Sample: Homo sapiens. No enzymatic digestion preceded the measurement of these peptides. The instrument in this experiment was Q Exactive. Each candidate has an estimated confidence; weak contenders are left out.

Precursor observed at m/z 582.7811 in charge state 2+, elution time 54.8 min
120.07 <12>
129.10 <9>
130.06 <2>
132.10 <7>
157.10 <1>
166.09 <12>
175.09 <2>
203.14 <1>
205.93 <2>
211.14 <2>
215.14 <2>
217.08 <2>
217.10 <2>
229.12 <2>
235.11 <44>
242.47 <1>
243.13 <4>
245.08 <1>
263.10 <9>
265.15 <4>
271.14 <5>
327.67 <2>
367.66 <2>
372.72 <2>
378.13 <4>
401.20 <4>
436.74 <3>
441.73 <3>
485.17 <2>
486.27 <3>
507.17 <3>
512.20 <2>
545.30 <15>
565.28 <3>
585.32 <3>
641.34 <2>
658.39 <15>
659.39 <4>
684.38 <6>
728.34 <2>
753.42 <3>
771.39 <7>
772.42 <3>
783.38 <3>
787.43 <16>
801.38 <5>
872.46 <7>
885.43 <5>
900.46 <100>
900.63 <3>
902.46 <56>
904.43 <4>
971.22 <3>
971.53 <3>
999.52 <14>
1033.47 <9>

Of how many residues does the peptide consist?
The peptide is 9 residues long.

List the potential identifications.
{"DFDEIRQEI": "99%"}

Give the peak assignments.
y(1) 132.10
DE-28 internal 217.08
a(2) 235.11
y(2)-18 243.13
DE internal 245.08
b(2) 263.10
b(3) 378.13
b(4) 507.17
y(4) 545.30
y(5) 658.39
y(6) 787.43
y(7)-17 885.43
y(7) 902.46

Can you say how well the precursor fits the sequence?
Error +1.5 ppm vs. calculated m/z 582.7802.

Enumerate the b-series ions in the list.
b2, b3 and b4.

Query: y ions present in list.
y1, y4, y5, y6 and y7.